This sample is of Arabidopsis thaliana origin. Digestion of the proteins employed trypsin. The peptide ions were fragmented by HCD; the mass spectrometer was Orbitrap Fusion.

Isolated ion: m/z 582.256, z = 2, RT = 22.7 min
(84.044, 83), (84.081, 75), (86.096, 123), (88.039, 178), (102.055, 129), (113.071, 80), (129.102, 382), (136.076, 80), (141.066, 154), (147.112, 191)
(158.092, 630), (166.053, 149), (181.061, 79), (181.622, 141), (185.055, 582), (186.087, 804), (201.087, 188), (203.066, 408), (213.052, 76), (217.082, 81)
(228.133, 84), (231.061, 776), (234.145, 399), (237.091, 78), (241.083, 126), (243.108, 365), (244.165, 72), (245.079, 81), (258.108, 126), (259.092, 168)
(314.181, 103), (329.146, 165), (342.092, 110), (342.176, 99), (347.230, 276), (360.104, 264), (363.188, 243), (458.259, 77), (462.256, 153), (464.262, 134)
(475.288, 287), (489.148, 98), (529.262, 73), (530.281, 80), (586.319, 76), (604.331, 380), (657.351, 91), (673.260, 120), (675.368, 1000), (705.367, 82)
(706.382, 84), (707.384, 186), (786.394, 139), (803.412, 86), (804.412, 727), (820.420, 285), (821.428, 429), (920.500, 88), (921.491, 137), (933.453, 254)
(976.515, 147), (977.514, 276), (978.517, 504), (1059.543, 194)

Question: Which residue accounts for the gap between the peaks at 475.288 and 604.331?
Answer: Measured gap 129.043 versus residue mass 129.043: a match to glutamate (E).

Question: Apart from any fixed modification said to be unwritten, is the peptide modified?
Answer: None to report.

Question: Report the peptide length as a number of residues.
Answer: The peptide has 10 residues.

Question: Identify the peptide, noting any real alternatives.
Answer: DDEEAEQLSK (confidence 99%)

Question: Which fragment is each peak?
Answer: E-H2O immonium at 84.044; K-NH3 immonium at 84.081; L/I immonium at 86.096; a1 at 88.039; E immonium at 102.055; y1-H2O at 129.102; y1 at 147.112; int. EA at 201.087; a2 at 203.066; b2-H2O at 213.052; int. DE-CO at 217.082; b2 at 231.061; y2 at 234.145; int. EE-H2O at 241.083; int. DE at 245.079; int. EQ at 258.108; int. EE at 259.092; int. AEQ at 329.146; b3-H2O at 342.092; y3 at 347.230; b3 at 360.104; y4-NH3 at 458.259; y4 at 475.288; b4 at 489.148; y5-H2O at 586.319; y5 at 604.331; y6-H2O at 657.351; y6 at 675.368; y7-H2O at 786.394; y7 at 804.412; y8 at 933.453
Apparently also in the isolation window: NAGVNGSVVSEK, 2+, precursor 580.80. Ions: b2 at 186.087; b3 at 243.108; b4 at 342.176; y3 at 363.188; y4 at 462.256